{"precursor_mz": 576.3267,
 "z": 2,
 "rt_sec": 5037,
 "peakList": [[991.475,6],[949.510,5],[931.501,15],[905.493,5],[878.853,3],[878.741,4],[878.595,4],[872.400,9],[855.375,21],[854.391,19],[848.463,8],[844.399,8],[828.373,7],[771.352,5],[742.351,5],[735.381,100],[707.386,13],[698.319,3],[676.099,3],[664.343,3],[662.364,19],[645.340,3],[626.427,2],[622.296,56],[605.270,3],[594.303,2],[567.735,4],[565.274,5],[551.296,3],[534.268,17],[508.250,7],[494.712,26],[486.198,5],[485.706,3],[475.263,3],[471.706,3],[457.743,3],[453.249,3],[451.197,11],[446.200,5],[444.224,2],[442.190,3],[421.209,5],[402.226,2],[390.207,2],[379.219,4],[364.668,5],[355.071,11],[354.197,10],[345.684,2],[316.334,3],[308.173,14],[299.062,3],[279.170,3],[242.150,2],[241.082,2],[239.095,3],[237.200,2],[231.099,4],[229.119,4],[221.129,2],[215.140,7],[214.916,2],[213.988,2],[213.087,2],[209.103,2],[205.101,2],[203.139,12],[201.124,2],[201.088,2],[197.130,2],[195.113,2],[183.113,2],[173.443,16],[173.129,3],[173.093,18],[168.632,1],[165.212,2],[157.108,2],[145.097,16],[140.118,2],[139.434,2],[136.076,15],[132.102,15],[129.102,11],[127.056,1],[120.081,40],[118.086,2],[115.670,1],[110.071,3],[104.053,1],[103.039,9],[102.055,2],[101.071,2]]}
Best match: AVHAENLITAL
Chance of being right: 99%
Mods: none
Molecular formula: C51H86N14O16
Calculated mass: 1150.6346 Da
Precursor error: +3.7 ppm
Explained intensity: 36%
Backbone bonds with an ion: 7 of 10
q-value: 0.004
Taxon: Homo sapiens
Precursor neutral mass: 1150.639 Da
Residues the ladder does not order: A1-H3, A4-E5
Peaks accounted for: 102.055 Imm-E | 110.071 Imm-H | 132.102 y1 | 203.139 y2 | 308.173 b3 | 475.263 b9²⁺ | 508.250 b5 | 594.303 a6 | 605.270 b6-NH3 | 622.296 b6 | 707.386 a7 | 735.381 b7 | 848.463 b8 | 931.501 b9-H2O | 949.510 b9

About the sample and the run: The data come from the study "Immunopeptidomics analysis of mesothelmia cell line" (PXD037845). The sample was sourced from Homo sapiens. Proteolytic digestion was not part of the sample preparation. Note that the instrument was Orbitrap Fusion.